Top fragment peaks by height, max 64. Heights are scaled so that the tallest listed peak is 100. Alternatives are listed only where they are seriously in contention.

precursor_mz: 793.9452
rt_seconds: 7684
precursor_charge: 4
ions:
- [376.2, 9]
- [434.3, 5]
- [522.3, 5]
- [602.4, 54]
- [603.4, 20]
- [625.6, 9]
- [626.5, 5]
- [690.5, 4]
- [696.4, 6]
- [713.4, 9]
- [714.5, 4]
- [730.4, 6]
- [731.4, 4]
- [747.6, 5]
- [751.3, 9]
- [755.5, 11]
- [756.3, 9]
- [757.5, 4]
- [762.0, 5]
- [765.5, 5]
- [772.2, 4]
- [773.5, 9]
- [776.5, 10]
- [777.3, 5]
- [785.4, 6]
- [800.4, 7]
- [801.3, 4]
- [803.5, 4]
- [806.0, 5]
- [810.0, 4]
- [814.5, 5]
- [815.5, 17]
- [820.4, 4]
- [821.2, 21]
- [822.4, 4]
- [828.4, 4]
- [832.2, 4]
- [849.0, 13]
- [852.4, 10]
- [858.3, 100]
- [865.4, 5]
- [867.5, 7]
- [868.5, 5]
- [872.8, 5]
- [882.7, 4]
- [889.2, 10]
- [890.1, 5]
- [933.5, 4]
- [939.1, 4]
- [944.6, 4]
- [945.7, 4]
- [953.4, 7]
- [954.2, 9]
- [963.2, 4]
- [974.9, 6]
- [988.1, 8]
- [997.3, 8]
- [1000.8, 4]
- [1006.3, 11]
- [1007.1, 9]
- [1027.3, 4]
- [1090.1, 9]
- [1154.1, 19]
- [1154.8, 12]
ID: (tmt)-LTLRPPSLAAPYAPVQSWQHQPEK(tmt) (99%)
PTMs: a TMT 6/10/11-plex tag on the N-terminus and a TMT 6/10/11-plex tag on K24 | Formula: C141[13C]8H232N36[15N]2O38 | Calculated mass: 3171.7599 Da | Precursor error: -2.6 ppm | From protein: Ankyrin repeat and SAM domain-containing protein 1A (ANKS1A, Q92625) | Organism: Homo sapiens | Order taken from the database: L1-R4, S7-A10, P11-Y12, A13-V15, Q16-Q19, P22-E23
Peak identities:
  376.2 y1
  602.4 y3
  603.4 y3 isotope
  625.6 b10++
  696.4 b4-NH3
  713.4 b4
  714.5 b4 isotope
  730.4 y4
  755.5 b12++
  756.3 y18+++
  867.5 y5
  868.5 y5 isotope
  889.2 b15++
  1090.1 y17++ or b18++
  1154.1 b19++

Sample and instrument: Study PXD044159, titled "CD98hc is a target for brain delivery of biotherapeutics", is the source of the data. Sample organism: Homo sapiens. For digestion, trypsin was used. Acquisition: CID on Orbitrap Fusion. Fragment masses are of low resolution, good to about 0.5 m/z.